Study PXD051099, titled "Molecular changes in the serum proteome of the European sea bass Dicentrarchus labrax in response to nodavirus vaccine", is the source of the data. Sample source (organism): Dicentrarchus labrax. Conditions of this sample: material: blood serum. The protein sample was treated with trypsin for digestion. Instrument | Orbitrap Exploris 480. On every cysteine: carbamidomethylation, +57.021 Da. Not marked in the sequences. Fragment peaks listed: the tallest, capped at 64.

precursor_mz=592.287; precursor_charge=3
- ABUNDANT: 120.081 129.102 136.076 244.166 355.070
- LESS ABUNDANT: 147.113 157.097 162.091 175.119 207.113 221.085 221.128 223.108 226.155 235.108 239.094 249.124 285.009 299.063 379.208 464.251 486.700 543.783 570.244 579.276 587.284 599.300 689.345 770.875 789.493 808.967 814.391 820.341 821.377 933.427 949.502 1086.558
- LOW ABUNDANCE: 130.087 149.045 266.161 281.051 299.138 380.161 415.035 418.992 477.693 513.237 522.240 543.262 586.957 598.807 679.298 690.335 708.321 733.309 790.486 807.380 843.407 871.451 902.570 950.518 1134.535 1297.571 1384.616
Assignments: 147.113 = y1, 244.166 = y2, 464.251 = y4, 579.276 = y5, 708.321 = y6, 949.502 = y8, 1086.558 = y9, 543.783 = y9^2, 689.345 = y11^2, 770.875 = y12^2, 814.391 = y13^2, 543.262 = y13^3, 235.108 = b2, 129.102 = y1-H2O, 130.087 = y1-NH3, 226.155 = y2-H2O, 598.807 = y10-H2O^2, 599.300 = y10-NH3^2, 380.161 = b3-H2O, 207.113 = a2, 266.161 = int HK, 120.081 = imm(F), 136.076 = imm(Y)
Putative peptide: FSYYQHKLEDGYPK (prob. 99%)
PTMs: none
Formula: C84H115N19O24
Share of listed intensity explained: 55%
Backbone bonds with an ion: 10 of 13
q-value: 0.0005
Neutral mass: 1773.839 Da
Termini: one end was not made by the enzyme
Order not fixed by the main ion series: Y4-Q5, K7-L8, G11-Y12